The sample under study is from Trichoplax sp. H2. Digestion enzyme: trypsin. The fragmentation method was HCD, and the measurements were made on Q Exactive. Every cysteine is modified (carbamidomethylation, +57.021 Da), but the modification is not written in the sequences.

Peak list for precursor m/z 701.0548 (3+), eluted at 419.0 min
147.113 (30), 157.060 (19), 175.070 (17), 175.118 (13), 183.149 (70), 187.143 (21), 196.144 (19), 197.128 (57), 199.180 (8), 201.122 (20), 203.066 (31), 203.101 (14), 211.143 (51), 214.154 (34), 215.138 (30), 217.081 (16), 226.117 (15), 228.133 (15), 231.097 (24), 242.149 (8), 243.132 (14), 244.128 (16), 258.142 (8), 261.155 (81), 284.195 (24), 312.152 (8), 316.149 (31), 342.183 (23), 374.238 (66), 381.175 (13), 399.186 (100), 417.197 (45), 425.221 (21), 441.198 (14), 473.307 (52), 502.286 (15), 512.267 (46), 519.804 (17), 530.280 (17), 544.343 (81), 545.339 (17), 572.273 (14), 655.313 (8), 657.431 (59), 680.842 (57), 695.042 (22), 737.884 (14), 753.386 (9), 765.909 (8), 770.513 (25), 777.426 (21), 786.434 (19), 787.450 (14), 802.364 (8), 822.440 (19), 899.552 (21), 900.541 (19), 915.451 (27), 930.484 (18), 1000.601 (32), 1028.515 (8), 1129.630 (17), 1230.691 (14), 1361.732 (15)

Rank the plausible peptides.
SDLTLPLMTETEILAVINK, confident

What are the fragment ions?
147.113	y1
175.070	a2
183.149	int. LP-CO
187.143	int. LT-CO
197.128	int. LT-H2O
203.066	b2
203.101	int. TE-CO
211.143	int. LP
215.138	int. LT
228.133	int. IN
231.097	int. TE
243.132	int. EI
244.128	y2-NH3
261.155	y2
284.195	int. LAV
316.149	b3
342.183	int. PLM
374.238	y3
399.186	b4-H2O
417.197	b4
473.307	y4
502.286	a5
512.267	b5-H2O
530.280	b5
544.343	y5
572.273	int. PLMTE
657.431	y6
695.042	parent-H2O+++
770.513	y7
777.426	y14-H2O++
786.434	y14++
899.552	y8
1000.601	y9
1230.691	y11
1361.732	y12

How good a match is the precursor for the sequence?
The calculated m/z is 701.0535, so the error is +1.8 ppm.

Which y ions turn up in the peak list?
y1, y2, y3, y4, y5, y6, y7, y8, y9, y11, y12 and y14.

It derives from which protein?
Galactose-1-phosphate uridylyltransferase (TRIADDRAFT_30823, B3S7Z6, Trichoplax adhaerens), residues 111 to 129.